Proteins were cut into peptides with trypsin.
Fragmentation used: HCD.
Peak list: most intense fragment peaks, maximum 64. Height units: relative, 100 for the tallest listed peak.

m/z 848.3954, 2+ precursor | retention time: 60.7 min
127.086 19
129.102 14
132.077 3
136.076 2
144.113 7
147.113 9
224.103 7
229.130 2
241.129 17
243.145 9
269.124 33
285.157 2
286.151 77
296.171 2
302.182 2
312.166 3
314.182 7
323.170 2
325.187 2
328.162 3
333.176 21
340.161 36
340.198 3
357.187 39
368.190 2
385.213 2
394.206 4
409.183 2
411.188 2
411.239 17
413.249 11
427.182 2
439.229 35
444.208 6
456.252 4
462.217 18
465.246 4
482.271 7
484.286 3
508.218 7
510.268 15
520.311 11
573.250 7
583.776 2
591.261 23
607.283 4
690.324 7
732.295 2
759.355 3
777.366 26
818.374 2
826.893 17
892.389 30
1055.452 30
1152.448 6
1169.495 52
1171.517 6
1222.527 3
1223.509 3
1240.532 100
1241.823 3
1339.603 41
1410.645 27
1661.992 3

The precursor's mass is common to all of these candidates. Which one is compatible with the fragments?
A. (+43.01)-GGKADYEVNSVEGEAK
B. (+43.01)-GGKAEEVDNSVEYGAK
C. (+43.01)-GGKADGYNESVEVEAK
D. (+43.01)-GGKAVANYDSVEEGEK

D. Matched b and y ions stand at 5 for A, 5 for B, 5 for C and 15 for D.

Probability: 0.90
Lower-ranked matches: GGK(+43.01)AVANYDSVEEGEK - 0.10
Interpreted peaks for the leading candidate: 129.10 y1-H2O, 136.08 Imm-Y, 147.11 y1, 269.12 b3-NH3, 285.16 internal VAN, 286.15 b3, 333.18 y3, 340.16 b4-NH3, 357.19 b4, 439.23 b5-NH3, 444.21 y4-H2O, 456.25 b5, 462.22 y4, 510.27 b6-NH3, 573.25 y5-H2O, 591.26 y5, 690.32 y6, 759.36 y7-H2O, 777.37 y7, 892.39 y8, 1055.45 y9, 1169.50 y10, 1222.53 y11-H2O, 1223.51 y11-NH3, 1240.53 y11, 1339.60 y12, 1410.65 y13